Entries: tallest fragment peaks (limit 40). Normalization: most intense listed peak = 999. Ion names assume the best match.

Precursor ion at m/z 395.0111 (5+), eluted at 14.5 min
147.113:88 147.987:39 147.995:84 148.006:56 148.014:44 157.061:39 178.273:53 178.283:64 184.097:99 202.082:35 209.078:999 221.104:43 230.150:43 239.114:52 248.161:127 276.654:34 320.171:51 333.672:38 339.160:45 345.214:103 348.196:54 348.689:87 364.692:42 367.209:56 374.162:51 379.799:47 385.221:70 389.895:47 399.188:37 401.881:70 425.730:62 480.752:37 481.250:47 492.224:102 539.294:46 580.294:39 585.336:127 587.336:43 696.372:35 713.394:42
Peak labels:
- 147.113: y1
- 202.082: b2
- 230.150: y2-H2O
- 248.161: y2
- 348.196: y6-H2O^2
- 348.689: y6-NH3^2
- 367.209: y3-H2O
- 385.221: y3
- 425.730: y7^2
- 480.752: y8-H2O^2
- 481.250: y8-NH3^2
- 539.294: y9^2
- 585.336: y5
- 696.372: y6-NH3
- 713.394: y6
Peptide: NSSQRAHLVQHQSIHTK [confident]
Modified residues: none; Formula: C82H135N31O26; Mass error: -0.2 ppm; Bond coverage: 8 of 16; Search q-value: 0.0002; Source protein: Zinc finger protein 655 (ZNF655, Q8N720); Taxon: Homo sapiens; Neutral mass: 1970.019 Da

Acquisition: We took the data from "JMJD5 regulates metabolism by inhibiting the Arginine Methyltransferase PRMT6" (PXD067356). Organisms in this study: Homo sapiens and Mus musculus. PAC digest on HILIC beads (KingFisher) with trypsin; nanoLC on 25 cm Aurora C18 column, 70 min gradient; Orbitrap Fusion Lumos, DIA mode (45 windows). Sample conditions: genotype: JMJD5 catalytically dead mutant. enzyme=trypsin. MS2 spectra: HCD, acquired on Orbitrap Fusion Lumos.